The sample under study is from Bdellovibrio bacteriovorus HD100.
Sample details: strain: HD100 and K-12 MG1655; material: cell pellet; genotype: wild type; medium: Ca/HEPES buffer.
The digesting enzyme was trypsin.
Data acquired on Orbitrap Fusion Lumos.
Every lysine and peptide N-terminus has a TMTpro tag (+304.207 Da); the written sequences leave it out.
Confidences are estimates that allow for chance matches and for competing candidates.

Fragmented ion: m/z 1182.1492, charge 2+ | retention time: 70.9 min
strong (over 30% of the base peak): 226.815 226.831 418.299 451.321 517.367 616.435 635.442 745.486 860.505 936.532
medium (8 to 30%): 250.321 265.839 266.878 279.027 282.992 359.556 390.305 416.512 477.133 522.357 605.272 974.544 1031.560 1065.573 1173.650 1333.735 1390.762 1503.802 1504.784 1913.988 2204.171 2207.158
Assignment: IVVEDNGPGIEGEDLAK - 0.99
Modified residues: only the fixed ones | Elemental formula: C91[13C]14H173N21[15N]4O35 | Precursor error: -1.6 ppm | Bond coverage: 11 of 16 | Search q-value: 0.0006 | Source protein: Type 2 DNA topoisomerase 6 subunit B (top6B, Q6MJB6) | Location: 73-89
Assignments:
390.305,a1
418.299,b1
451.321,y1
517.367,b2
522.357,y2
616.435,b3
635.442,y3
860.505,b5
936.532,y6
974.544,b6
1031.560,b7
1065.573,y7
1503.802,y12